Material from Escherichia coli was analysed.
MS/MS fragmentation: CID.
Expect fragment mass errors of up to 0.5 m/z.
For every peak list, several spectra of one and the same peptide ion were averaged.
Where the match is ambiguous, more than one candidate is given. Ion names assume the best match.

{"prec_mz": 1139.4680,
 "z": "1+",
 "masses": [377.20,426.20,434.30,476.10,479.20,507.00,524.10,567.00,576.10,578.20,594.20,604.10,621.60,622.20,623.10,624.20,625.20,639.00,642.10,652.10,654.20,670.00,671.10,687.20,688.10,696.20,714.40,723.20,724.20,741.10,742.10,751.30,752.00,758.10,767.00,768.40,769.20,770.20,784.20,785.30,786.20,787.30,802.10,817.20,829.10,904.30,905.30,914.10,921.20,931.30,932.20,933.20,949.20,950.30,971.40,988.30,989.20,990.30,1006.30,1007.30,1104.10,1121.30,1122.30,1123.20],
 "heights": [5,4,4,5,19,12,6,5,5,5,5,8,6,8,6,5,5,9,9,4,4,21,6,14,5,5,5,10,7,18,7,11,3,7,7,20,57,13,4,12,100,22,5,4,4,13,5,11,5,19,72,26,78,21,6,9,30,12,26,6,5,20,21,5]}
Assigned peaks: 687.20 -> b5, 786.20 -> b6, 949.20 -> b7, 1006.30 -> b8, 768.40 -> b6-H2O, 769.20 -> b6-NH3, 931.30 -> b7-H2O, 932.20 -> b7-NH3, 988.30 -> b8-H2O, 1121.30 -> precursor-H2O, 1122.30 -> precursor-NH3, 688.10 -> b5 isotope, 770.20 -> b6-NH3 isotope, 787.30 -> b6 isotope, 933.20 -> b7-NH3 isotope, 950.30 -> b7 isotope, 1007.30 -> b8 isotope
ID: YFDFNVYGD (0.99)
Share of listed intensity explained: 59% | Backbone bonds with an ion: 4 of 8 | Protein: Lysine/arginine/ornithine-binding periplasmic protein (argT, P09551) | Position in protein: 252-260 | Residues the ladder does not order: Y1-N5